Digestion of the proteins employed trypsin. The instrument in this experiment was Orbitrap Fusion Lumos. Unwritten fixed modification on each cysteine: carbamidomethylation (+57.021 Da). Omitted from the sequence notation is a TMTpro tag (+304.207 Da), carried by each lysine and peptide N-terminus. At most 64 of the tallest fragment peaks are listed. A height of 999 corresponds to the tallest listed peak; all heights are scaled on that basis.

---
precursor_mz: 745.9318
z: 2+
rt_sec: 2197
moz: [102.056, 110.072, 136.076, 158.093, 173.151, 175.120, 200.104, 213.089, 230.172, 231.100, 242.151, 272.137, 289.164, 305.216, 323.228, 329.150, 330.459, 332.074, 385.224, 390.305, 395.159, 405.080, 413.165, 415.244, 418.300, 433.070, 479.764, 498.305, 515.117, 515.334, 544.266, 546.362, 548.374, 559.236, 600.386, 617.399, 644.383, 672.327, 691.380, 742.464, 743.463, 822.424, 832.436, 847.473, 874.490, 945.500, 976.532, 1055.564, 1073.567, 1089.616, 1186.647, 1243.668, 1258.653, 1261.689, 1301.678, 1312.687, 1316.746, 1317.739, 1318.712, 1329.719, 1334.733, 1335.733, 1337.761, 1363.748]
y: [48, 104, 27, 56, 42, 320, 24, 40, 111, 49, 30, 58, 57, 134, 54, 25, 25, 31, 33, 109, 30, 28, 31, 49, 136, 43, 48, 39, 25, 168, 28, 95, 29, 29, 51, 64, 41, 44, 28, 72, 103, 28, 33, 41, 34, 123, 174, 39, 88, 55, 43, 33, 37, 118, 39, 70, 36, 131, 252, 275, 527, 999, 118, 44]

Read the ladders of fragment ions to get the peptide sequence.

At charge 2+, a precursor m/z of 745.9318 gives a neutral mass of 1489.849 Da.

y series read C-terminus first; origin at water plus a proton (19.018):
y1 175.120: +156.102 = R
y2 289.164: +114.044 = N
y4 515.334: +226.170 = maybe L/I + L/I
y5 644.383: +129.049 = E
y 945.500: +301.117 = maybe D + W; order not shown
y 1073.567: +128.067 = Q
Gap from the last y ion to MH+: 417.29 = L/I with the terminal +304.21

The b-ion series, read from the N-terminus, with a start of 1.007 (one proton):
b1 418.300: +417.293 = L/I with the terminal +304.21
b2 546.362: +128.062 = Q
b3 617.399: +71.037 = A
b 976.532: +359.133 = an unread stretch
b 1089.616: +113.084 = L/I
b 1316.746: +227.130 = maybe A + R, or L/I + N, or Q + V; order not shown
Step from the last b ion to MH+ less water: 156.10 = R

From b 617.399, y 644.383 and the neutral mass: 230.08 = maybe E + T; order not shown
From b 1089.616, y 289.164 and the neutral mass: 113.08 = L/I

Reading, N- to C-terminus: LQA(230.08 Da)ELLNR (unresolved stretches are given as masses). L is written for L/I.

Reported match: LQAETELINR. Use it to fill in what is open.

230.08: ET, 230.090 by calculation
The whole peptide comes to 1489.842 Da, against 1489.849 measured.

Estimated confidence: 99%
Annotated peaks: 102.056: imm E | 158.093: y1-NH3 | 175.120: y1 | 272.137: y2-NH3 | 289.164: y2 | 305.216: intact tag | 329.150: internal QAE | 385.224: y3-NH3 | 390.305: a1 | 418.300: b1 | 498.305: y4-NH3 | 515.334: y4 | 546.362: b2 | 617.399: b3 | 644.383: y5 | 945.500: y8 | 976.532: b6 | 1055.564: y9-H2O | 1073.567: y9 | 1089.616: b7 | 1316.746: b9